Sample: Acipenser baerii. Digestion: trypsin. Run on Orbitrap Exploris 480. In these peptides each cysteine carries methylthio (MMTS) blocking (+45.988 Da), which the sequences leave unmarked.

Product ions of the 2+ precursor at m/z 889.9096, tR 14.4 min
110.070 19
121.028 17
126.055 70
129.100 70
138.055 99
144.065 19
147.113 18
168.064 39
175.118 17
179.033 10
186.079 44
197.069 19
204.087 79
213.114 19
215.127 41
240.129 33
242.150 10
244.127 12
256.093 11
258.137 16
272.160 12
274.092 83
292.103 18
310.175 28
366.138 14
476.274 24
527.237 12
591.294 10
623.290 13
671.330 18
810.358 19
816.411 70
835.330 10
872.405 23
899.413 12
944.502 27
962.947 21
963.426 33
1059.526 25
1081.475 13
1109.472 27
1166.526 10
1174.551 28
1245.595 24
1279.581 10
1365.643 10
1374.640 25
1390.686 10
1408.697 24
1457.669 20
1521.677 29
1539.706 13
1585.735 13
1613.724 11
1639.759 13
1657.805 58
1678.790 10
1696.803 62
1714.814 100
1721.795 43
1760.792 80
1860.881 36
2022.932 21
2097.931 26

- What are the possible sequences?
  EKM[Oxidation]EADDKPQDLSEK - 99%

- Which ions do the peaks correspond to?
  147.113 y1; 476.274 y4; 591.294 y5; 623.290 y11(2+); 816.411 y7; 835.330 b7; 899.413 b8-CH4SO; 944.502 y8; 963.426 b8; 1059.526 y9; 1174.551 y10; 1245.595 y11; 1374.640 y12; 1457.669 y13-CH4SO; 1521.677 y13

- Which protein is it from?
  Serum albumin 2 (EOD39_11471, A0A662YVA5, Acipenser ruthenus), residues 355 to 369; number of other genes with the same peptide: 1.

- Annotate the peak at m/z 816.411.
  The peak at m/z 816.411 comes from y7, that is, the last 7 residues (PQDLSEK), charge 1+.

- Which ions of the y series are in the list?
  y1, y4, y5, y7, y8, y9, y10, y11, y12 and y13.